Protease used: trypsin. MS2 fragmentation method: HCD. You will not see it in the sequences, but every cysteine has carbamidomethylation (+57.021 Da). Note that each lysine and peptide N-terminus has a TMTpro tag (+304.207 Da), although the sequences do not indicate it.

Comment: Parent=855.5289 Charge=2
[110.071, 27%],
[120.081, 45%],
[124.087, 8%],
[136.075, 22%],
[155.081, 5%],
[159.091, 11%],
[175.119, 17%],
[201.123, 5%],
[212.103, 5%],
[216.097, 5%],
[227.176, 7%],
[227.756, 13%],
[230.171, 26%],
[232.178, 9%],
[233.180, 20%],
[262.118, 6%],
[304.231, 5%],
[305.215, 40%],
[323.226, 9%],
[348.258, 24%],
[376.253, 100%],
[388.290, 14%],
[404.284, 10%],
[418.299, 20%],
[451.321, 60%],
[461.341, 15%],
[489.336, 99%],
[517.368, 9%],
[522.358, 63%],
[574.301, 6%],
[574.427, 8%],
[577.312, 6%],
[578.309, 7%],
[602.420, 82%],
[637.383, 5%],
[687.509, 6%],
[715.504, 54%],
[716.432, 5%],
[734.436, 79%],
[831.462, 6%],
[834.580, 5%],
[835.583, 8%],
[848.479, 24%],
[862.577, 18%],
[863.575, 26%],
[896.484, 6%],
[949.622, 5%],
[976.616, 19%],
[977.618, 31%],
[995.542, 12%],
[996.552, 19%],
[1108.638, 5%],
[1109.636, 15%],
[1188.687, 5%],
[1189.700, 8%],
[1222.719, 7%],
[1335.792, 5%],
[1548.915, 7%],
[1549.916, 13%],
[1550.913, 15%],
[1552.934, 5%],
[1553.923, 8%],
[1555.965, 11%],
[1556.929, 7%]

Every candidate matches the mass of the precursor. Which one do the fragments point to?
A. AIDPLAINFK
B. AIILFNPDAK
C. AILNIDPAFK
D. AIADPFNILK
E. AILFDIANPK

B

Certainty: high, 99%
Fragment assignments: Imm-F = 120.081 | internal NP = 212.103 | internal II = 227.176 | internal FN = 262.118 | intact tag = 305.215 | a1+ = 348.258 | b1+ = 376.253 | y1+ = 451.321 | a2+ = 461.341 | b2+ = 489.336 | y2+ = 522.358 | a3+ = 574.427 | b3+ = 602.420 | y3+ = 637.383 | a4+ = 687.509 | b4+ = 715.504 | y4-H2O+ = 716.432 | y4+ = 734.436 | a5+ = 834.580 | y5+ = 848.479 | b5+ = 862.577 | b6+ = 976.616 | y6+ = 995.542 | y7+ = 1108.638 | b8+ = 1188.687